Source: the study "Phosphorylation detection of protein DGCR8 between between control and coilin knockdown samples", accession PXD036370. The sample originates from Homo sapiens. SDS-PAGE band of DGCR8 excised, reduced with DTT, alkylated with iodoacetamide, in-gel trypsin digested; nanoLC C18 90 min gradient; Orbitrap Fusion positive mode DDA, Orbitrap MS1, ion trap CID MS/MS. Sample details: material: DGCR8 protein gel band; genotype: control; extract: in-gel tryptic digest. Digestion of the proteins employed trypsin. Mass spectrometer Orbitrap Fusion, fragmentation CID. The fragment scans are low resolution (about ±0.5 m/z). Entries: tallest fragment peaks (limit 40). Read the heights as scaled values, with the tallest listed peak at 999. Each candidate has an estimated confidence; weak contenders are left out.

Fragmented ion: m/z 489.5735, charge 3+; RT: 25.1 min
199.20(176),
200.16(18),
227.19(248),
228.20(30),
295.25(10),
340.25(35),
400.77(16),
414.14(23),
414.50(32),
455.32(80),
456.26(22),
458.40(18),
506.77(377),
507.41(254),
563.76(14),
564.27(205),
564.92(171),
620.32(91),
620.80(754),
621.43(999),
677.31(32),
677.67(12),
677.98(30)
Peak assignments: 506.77 = y9 2+ | 564.27 = y10 2+ | 620.80 = y11 2+ | 677.31 = y12 2+ | 227.19 = b2 | 340.25 = b3 | 455.32 = b4 | 199.20 = a2 | 456.26 = b4 isotope
Shortlist:
- LLIDPN[Deamidated]C[Carbamidomethyl]SGHSPR (0.95)
Modifications: deamidation on N6 and carbamidomethylation on C7; Molecular formula: C61H99N19O21S; Theoretical neutral mass: 1465.6984 Da; Cleavages seen: 4 of 12; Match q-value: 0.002; Protein: Microprocessor complex subunit DGCR8 (DGCR8, Q8WYQ5); Neutral mass: 1465.699 Da; Order not fixed by the main ion series: P5-R13